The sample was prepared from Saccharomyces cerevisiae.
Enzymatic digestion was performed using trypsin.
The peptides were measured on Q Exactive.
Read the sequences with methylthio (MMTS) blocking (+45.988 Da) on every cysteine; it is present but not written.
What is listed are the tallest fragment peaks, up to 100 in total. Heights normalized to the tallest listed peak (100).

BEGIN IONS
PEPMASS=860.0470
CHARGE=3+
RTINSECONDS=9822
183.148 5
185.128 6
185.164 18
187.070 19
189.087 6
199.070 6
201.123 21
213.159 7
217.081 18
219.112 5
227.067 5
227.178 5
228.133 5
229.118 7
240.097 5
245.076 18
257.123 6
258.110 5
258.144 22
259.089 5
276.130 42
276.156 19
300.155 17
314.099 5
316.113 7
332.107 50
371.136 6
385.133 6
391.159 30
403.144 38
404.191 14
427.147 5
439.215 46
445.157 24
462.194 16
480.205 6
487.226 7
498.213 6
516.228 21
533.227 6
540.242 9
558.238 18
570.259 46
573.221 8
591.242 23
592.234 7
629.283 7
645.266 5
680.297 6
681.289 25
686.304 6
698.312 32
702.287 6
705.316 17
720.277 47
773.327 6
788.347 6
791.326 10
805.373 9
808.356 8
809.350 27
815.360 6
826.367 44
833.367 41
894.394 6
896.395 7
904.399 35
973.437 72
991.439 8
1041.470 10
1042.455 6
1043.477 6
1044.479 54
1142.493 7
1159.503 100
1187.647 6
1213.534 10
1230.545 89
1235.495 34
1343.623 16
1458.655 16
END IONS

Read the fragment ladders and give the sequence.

Precursor at m/z 860.0470 and 3+, hence neutral mass 2577.119 Da.

y ions read from the C-terminal end; the starting point is water plus a proton (19.018):
y2 276.156: +257.138 = a mass that would fit E + K, or R + T
y3 439.215: +163.059 = Y
y4 570.259: +131.044 = M
y5 698.312: +128.053 = Q
y6 826.367: +128.055 = Q
y7 973.437: +147.070 = F
y8 1044.479: +71.042 = A
y9 1159.503: +115.024 = D
y10 1230.545: +71.042 = A
y11 1343.623: +113.078 = L/I
y12 1458.655: +115.032 = D
End of the y ladder to MH+: 1119.47 = a gap that this step does not resolve

b-ion series, N-terminus onward, starting at 1.007 (a proton):
b2 276.130: +275.123 = a mass that would fit F + Q, or K + M(+15.99)
b3 391.159: +115.029 = D
b4 462.194: +71.035 = A
b5 591.242: +129.048 = E
b6 720.277: +129.035 = E
b7 833.367: +113.090 = L/I
b8 904.399: +71.032 = A
b9 991.439: +87.040 = S
b11 1235.495: +244.056 = a mass that would fit D + E

From b 991.439, y 1458.655 and the neutral mass: 129.04 = E

Sequence with mass gaps: [gap 275.123]DAEELASEDLADAFQQMY[gap 257.138]. Read L as L or I.

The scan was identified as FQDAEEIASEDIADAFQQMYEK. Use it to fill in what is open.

- FQ: calculated 275.127, observed 275.123
- EK: calculated 257.138, observed 257.138
The peptide's calculated mass is 2577.122 Da.

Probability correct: 0.99
What each peak is: y9 at 1159.503; y10 at 1230.545; y7 at 973.437; y8 at 1044.479; internal-SED at 332.107; b6 at 720.277; y4 at 570.259; y3 at 439.215; y6 at 826.367; b2 at 276.130; b7 at 833.367; internal-ASED at 403.144; b8 at 904.399; b11 at 1235.495; y5 at 698.312; b3 at 391.159; y6-NH3 at 809.350; y5-NH3 at 681.289; internal-DAEE at 445.157; b5 at 591.242; y2-H2O at 258.144; internal-DI-CO at 201.123; y2 at 276.156; internal-DA at 187.070; internal-ED at 245.076; internal-SE at 217.081; internal-DIA at 300.155; y12 at 1458.655; b4 at 462.194; y11 at 1343.623; internal-FQQ at 404.191; y10-NH3 at 1213.534; a7 at 805.373; b5-H2O at 573.221; y6-H2O at 808.356; b9 at 991.439; y9-NH3 at 1142.493; internal-DAE at 316.113; internal-DI at 229.118; y7++ at 487.226; internal-IA at 185.128; internal-SE-CO at 189.087; internal-SE-H2O at 199.070; b7-H2O at 815.360; internal-QQ at 257.123; y5-H2O at 680.297; internal-EE at 259.089; internal-ED-H2O at 227.067; internal-AF at 219.112; internal-SED-H2O at 314.099